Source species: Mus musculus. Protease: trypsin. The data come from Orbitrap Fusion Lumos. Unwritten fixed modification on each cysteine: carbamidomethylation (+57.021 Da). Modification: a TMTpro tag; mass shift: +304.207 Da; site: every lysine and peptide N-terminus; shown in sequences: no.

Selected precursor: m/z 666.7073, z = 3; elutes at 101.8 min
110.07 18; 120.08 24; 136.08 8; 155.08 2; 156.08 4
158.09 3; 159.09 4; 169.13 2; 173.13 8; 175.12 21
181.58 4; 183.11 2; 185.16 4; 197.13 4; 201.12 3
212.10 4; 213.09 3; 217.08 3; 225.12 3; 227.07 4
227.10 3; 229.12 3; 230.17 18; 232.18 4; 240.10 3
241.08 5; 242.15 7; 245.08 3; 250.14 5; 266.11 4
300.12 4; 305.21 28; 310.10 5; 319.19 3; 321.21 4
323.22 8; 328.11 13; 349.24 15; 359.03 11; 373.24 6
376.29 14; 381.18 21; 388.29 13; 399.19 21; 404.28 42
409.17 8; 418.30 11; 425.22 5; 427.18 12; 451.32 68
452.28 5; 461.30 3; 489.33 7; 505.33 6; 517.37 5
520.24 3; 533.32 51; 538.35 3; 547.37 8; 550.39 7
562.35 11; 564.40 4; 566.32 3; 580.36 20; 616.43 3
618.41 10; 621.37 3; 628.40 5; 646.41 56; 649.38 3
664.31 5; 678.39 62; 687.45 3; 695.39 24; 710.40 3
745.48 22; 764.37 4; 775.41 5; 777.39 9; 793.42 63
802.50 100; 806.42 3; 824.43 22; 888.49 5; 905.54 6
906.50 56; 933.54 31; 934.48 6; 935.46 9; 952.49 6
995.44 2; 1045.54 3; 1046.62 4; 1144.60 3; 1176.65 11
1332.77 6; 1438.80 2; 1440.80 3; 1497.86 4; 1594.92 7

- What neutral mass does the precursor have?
  Result 1997.100 Da; calc: (m/z − 1.00728) × 3.

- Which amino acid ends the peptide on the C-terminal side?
  K = lysine.

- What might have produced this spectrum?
    VEIVGMLQEDEK 99%

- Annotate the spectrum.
  217.08 is int. ED-CO, 227.07 is int. ED-H2O, 242.15 is int. LQ, 245.08 is int. ED, 305.21 is cleaved tag, 376.29 is a1, 404.28 is b1, 451.32 is y1, 505.33 is a2, 533.32 is b2, 562.35 is y2-H2O, 580.36 is y2, 618.41 is a3, 628.40 is b3-H2O, 646.41 is b3, 695.39 is y3, 745.48 is b4, 802.50 is b5, 806.42 is y4-H2O, 824.43 is y4, 905.54 is a6, 933.54 is b6, 934.48 is y5-H2O, 935.46 is y5-NH3, 952.49 is y5, 1046.62 is b7

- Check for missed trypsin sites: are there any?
  Missed sites: 0.

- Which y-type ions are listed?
  y1, y2, y3, y4 and y5.

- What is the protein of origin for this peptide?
  Serine/threonine-protein phosphatase 4 regulatory subunit 3A (Ppp4r3a, Q6P2K6), residues 298 to 309.